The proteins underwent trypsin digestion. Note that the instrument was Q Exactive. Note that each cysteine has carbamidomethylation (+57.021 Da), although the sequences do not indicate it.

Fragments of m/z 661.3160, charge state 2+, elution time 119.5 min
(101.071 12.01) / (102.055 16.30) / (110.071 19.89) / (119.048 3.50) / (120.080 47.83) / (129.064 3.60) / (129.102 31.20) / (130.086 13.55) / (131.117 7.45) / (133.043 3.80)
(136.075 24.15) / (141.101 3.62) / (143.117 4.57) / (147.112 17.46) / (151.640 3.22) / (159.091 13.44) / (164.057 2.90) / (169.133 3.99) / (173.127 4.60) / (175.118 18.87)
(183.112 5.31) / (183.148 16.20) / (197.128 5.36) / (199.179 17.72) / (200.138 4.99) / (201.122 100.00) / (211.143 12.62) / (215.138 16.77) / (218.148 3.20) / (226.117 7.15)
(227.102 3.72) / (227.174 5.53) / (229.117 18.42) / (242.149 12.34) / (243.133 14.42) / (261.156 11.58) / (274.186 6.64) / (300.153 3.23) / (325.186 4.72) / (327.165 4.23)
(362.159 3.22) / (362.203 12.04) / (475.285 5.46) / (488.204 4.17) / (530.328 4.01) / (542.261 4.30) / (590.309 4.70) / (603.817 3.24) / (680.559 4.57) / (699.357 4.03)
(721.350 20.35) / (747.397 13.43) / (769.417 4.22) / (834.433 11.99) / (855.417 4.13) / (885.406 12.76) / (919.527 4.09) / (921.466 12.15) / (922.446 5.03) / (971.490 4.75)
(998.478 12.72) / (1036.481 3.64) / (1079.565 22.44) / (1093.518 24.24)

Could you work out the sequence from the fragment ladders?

The precursor's neutral mass is 1320.617 Da, given m/z 661.3160 and charge 2+.

Here is the y series, read from the C-terminus and starting from water plus a proton (19.018):
y1 147.112: +128.094 = K
y2 261.156: +114.044 = N
y3 362.203: +101.047 = T
y4 475.285: +113.082 = L/I
y5 590.309: +115.024 = D
y6 721.350: +131.041 = M
y7 834.433: +113.083 = L/I
y8 921.466: +87.033 = S
y9 1036.481: +115.015 = D
y10 1093.518: +57.037 = G
Spacing between the final y ion and MH+: 228.11 = a gap that fits D + L/I, or E + V, or M + P (order open)

With a proton (1.007) as the starting point, the b ladder from the N-terminus reads:
b2 229.117: +228.110 = a gap that fits D + L/I, or E + V, or M + P (order open)
b ion 488.204: +259.087 = a gap that fits C(+57.02) + V, or M + Q (order open)

Partial sequence: <228.110>GDSLMDLTNK. Mass does not tell L from I, so L stands for either.

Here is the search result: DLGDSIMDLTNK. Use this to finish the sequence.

228.110 Da is DL, whose residues add up to 228.111.
Its calculated mass is 1320.623 Da, and the precursor gives 1320.617.

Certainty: secure, 99%
Assignments: 129.102 -> y1-H2O, 130.086 -> y1-NH3, 147.112 -> y1, 201.122 -> a2, 229.117 -> b2, 261.156 -> y2, 362.203 -> y3, 475.285 -> y4, 488.204 -> b5, 590.309 -> y5, 721.350 -> y6, 834.433 -> y7, 921.466 -> y8, 1036.481 -> y9, 1093.518 -> y10